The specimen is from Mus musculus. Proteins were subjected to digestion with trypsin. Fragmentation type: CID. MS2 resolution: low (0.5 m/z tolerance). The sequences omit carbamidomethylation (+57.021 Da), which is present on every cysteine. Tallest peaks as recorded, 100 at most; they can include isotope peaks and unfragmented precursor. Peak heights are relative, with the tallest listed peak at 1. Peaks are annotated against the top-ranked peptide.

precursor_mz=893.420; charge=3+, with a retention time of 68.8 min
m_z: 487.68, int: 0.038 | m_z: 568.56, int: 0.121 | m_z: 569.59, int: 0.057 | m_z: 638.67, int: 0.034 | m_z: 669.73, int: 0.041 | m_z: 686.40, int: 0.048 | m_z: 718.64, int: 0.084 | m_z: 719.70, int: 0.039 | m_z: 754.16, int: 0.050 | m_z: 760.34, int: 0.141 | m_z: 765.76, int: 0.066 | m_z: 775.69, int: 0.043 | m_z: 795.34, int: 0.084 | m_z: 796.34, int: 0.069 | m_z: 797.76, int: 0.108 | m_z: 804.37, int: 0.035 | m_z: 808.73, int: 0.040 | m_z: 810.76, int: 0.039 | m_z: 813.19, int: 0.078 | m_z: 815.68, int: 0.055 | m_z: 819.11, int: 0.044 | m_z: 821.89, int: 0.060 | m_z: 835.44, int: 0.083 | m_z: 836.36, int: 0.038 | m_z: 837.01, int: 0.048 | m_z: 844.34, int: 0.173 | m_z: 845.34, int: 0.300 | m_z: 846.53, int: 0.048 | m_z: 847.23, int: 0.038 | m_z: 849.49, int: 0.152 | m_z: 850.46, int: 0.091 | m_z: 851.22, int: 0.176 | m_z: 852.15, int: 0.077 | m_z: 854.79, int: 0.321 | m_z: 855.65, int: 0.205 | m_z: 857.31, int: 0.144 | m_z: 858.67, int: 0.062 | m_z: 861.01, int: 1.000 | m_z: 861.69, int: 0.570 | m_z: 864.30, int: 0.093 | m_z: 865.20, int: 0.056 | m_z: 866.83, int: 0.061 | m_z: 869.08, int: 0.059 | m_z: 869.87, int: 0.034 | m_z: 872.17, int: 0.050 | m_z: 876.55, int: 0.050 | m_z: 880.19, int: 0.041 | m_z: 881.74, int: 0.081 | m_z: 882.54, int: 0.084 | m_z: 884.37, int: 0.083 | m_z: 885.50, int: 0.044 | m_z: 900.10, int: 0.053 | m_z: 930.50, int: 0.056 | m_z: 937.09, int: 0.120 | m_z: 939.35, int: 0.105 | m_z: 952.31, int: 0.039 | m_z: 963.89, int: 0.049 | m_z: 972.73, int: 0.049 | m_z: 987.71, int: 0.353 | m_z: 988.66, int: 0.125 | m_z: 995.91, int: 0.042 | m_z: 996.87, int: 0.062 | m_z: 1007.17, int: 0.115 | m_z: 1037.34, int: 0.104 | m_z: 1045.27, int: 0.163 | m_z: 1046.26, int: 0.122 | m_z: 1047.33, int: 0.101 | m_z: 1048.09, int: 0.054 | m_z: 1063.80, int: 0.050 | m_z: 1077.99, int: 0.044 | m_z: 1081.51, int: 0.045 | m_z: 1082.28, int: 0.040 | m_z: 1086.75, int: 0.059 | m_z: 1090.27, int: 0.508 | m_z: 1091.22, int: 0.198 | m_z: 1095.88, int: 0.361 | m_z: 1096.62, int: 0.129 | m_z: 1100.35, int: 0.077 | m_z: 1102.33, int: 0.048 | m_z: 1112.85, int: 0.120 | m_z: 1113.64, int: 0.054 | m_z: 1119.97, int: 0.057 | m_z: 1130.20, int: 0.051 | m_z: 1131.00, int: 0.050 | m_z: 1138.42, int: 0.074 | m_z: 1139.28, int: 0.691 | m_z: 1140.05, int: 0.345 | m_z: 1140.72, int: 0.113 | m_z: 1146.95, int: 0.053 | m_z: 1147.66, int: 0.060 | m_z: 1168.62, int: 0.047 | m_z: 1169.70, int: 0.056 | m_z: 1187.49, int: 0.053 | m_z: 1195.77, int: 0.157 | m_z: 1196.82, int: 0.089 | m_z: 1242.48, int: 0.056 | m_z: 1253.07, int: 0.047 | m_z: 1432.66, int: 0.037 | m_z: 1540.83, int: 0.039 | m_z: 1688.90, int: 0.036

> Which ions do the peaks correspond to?
568.56	y5
569.59	y5 iso1
797.76	y21 3+
844.34	b16 2+ or y14 2+
845.34	b9-H2O or y7-H2O
861.01	parent-H3PO4 3+
937.09	y16 2+
987.71	y17 2+
1007.17	b19-H3PO4 2+
1045.27	y18 2+
1090.27	y20-H3PO4 2+
1095.88	y19 2+
1138.42	y9
1139.28	y20 2+
1195.77	y21 2+
1242.48	b12
1540.83	b15

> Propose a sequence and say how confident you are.
AGCLSTDTGEHLGLQFQQS[Phospho]PKPAR [secure, 99%]

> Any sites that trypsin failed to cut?
No missed sites.

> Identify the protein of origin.
Cysteine and glycine-rich protein 3 (Csrp3, P50462), residues 77 to 100.

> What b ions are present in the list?
b12 and b15.